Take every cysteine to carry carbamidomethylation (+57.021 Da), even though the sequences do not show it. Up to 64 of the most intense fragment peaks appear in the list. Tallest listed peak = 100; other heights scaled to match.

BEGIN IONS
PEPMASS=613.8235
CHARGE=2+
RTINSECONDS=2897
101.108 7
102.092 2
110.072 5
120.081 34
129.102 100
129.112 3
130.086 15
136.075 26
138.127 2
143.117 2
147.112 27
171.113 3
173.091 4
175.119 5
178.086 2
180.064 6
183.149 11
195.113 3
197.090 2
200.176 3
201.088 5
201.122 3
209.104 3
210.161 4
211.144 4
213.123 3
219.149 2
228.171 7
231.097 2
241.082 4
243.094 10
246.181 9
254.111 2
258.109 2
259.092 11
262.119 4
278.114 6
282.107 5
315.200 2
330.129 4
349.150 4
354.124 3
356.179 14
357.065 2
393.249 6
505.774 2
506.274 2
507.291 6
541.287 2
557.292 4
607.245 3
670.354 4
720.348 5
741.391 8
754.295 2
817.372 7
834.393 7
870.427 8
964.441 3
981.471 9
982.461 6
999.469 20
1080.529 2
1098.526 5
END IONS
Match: KVEEAYNFVK 0.99
PTMs: none | Molecular formula: C57H87N13O17 | Calculated mass: 1225.6343 Da | Cleavages seen: 9 of 9 | Observed mass: 1225.632 Da
Identified fragments: 101.108 = a1 | 120.081 = immonium F | 129.102 = y1-H2O | 130.086 = y1-NH3 | 136.075 = immonium Y | 147.112 = y1 | 173.091 = internal-EA-CO | 200.176 = a2 | 201.088 = internal-EA | 210.161 = b2-H2O | 211.144 = b2-NH3 | 228.171 = b2 | 231.097 = internal-EE-CO | 241.082 = internal-EE-H2O | 246.181 = y2 | 259.092 = internal-EE | 262.119 = internal-NF | 278.114 = internal-YN | 330.129 = internal-EEA | 349.150 = internal-AYN | 393.249 = y3 | 507.291 = y4 | 557.292 = b5 | 670.354 = y5 | 720.348 = b6 | 741.391 = y6 | 817.372 = b7-NH3 | 834.393 = b7 | 870.427 = y7 | 964.441 = b8-NH3 | 981.471 = b8 | 982.461 = y8-NH3 | 999.469 = y8 | 1080.529 = b9 | 1098.526 = y9

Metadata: Digestion enzyme: trypsin. Fragmentation was carried out by HCD, with Q Exactive as the instrument.